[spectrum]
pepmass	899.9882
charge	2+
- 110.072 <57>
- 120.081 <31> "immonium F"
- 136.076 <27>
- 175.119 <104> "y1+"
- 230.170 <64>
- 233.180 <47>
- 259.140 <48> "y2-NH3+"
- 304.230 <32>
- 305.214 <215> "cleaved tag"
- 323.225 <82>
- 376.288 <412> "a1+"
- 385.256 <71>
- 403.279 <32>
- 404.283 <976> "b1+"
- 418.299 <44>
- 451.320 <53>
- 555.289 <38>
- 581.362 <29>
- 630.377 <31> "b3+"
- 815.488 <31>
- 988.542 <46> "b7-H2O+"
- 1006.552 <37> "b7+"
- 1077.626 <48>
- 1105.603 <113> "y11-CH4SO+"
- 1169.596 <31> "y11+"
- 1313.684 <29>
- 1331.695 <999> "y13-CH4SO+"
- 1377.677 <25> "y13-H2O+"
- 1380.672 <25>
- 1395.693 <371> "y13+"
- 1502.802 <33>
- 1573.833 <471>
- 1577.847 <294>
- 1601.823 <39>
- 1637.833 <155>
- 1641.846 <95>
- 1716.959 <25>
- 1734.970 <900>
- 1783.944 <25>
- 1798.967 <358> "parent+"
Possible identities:
1. [TMTpro]-VPEGFTAVM[Oxidation]SAITR | 90%
Mass error: -0.1 ppm
From protein: Aminopeptidase B (RNPEP, A0A9F2QC18)
Residues: 123-136
Organism: Python bivittatus
Observed mass: 1797.962 Da

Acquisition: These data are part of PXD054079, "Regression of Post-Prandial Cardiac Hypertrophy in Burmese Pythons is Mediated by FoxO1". The sample material stems from Python bivittatus. The digesting enzyme was trypsin. Which instrument? Q Exactive HF-X. Peaks come from MaxQuant's processed lists, in which most multiply charged fragments are given as 1+.